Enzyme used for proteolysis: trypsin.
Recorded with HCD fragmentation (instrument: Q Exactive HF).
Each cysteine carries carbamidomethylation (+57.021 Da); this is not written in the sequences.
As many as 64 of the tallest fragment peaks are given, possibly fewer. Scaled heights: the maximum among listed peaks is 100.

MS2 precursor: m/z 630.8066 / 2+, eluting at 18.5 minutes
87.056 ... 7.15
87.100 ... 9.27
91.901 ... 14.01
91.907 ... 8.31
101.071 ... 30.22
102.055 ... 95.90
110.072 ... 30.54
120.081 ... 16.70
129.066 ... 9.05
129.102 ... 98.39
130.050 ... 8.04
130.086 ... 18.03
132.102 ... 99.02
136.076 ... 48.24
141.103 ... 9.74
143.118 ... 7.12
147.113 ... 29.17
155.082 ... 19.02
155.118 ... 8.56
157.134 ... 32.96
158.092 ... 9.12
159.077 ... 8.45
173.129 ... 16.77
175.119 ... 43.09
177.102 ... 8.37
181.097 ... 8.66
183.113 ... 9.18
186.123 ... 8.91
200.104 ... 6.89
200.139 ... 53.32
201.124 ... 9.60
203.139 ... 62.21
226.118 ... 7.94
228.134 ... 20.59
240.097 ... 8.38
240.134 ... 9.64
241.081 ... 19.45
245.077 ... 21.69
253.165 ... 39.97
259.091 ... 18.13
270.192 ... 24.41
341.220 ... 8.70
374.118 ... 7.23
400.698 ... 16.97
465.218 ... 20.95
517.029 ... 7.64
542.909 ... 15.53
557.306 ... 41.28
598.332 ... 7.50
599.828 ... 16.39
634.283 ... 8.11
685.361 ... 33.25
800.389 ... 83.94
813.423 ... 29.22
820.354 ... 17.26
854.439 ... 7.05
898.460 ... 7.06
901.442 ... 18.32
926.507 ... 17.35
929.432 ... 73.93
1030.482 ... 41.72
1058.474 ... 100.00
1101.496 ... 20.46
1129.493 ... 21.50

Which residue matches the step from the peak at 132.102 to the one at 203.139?
Taking the difference yields 71.037, in agreement with alanine (A), residue mass 71.037.

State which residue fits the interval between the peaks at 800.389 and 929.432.
The peaks are 129.043 apart, matching glutamate (E) with residue mass 129.043.

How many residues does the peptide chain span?
Number of residues: 11.

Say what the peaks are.
y1+ 132.102, y2+ 203.139, b2+ 270.192, b5+ 557.306, b6+ 685.361, b7+ 800.389, b7++ 400.698, b8+ 929.432, b8++ 465.218, b9+ 1058.474, b2-NH3+ 253.165, a8+ 901.442, a9+ 1030.482, int DEE 374.118, immonium Q 101.071, immonium E 102.055

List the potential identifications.
IRTGEQDEEAI [0.99]

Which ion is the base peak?
The identity of the m/z 1058.474 peak is b9+: the first 9 residues (IRTGEQDEE), charge 1+.

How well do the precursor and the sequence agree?
The computed m/z is 630.8070; the error is therefore -0.6 ppm.